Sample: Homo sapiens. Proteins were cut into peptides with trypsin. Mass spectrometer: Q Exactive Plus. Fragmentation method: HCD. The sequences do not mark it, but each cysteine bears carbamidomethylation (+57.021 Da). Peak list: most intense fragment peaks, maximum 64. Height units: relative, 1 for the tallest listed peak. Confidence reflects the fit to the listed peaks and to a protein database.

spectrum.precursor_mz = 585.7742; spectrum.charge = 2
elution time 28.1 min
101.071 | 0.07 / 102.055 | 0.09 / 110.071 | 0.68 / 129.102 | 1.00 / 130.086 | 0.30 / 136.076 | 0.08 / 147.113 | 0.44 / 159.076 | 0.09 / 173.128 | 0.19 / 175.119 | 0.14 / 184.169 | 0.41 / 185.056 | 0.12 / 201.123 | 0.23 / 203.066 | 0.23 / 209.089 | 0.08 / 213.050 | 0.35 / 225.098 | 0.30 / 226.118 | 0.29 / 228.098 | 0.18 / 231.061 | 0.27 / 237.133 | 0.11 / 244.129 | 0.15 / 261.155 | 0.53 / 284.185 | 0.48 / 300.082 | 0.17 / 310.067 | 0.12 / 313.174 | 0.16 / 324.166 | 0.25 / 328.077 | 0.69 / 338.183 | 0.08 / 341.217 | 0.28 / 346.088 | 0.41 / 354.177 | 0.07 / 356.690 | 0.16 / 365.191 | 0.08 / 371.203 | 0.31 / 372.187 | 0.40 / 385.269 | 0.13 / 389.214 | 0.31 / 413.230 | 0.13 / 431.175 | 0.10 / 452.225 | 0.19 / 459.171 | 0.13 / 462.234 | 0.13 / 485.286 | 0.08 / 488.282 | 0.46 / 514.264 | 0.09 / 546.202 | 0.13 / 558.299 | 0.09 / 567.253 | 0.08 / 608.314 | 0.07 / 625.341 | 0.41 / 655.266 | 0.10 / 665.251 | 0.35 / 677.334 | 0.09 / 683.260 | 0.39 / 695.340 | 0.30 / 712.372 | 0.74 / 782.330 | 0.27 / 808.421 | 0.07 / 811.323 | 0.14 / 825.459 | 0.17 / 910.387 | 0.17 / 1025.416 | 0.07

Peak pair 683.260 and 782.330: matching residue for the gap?
The gap amounts to 99.070; the matching residue is valine (V) at residue mass 99.068.

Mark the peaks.
immonium Q 101.071
immonium H 110.071
y1-H2O 129.102
y1-NH3 130.086
y1 147.113
int(LS-CO) 173.128
int(LS) 201.123
a2 203.066
b2-H2O 213.050
int(SH) 225.098
b2 231.061
int(HV) 237.133
y2-NH3 244.129
y2 261.155
y5++ 313.174
int(SHV) 324.166
b3-H2O 328.077
int(LSH) 338.183
b3 346.088
y6++ 356.690
int(HVQ) 365.191
y3-H2O 371.203
y3-NH3 372.187
y3 389.214
y7++ 413.230
a4 431.175
int(SHVQ) 452.225
b4 459.171
y8-NH3++ 462.234
y4 488.282
y9++ 514.264
b5 546.202
y5-NH3 608.314
y5 625.341
a6 655.266
b6-H2O 665.251
b6 683.260
y6-NH3 695.340
y6 712.372
b7 782.330
y7 825.459
b8 910.387

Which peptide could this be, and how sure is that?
{"[+27.9949]-DSDLSHVQNK": "probable, 90%"}

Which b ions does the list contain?
b2, b3, b4, b5, b6, b7 and b8.

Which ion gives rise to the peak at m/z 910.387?
At m/z 910.387: b8, corresponding to the first 8 residues (DSDLSHVQ), charge 1+.

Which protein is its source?
Heterogeneous nuclear ribonucleoprotein Q (SYNCRIP, O60506), residues 82 to 91.